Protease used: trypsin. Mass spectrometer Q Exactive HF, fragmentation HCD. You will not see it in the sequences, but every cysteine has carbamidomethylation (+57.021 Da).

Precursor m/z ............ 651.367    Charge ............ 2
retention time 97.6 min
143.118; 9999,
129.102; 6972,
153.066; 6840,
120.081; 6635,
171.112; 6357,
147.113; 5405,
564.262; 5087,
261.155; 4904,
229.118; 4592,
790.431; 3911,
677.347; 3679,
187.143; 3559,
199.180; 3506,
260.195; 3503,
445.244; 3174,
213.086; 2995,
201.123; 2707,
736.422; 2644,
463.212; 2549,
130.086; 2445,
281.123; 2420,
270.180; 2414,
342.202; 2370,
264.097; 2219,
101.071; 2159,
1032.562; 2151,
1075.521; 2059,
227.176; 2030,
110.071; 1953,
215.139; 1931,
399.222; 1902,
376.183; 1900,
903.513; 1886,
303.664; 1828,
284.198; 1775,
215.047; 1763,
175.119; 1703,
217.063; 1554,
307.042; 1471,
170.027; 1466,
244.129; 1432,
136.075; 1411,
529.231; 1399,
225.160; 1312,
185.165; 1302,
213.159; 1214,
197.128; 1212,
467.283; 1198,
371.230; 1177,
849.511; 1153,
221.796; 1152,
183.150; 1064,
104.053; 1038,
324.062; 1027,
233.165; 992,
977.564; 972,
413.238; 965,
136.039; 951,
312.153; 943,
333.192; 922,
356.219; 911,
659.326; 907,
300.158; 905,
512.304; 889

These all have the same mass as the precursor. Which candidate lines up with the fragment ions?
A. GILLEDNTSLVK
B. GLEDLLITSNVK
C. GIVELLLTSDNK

GIVELLLTSDNK, labeled C.

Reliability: 0.99
Peaks accounted for:
mz,ion
129.102,y1-H2O
130.086,y1-NH3
143.118,a2
147.113,y1
171.112,b2
244.129,y2-NH3
261.155,y2
270.180,b3
342.202,IVE internal
356.219,ELL internal
371.230,a4
376.183,y3
399.222,b4
463.212,y4
512.304,b5
564.262,y5
659.326,y6-H2O
677.347,y6
790.431,y7
903.513,y8
1032.562,y9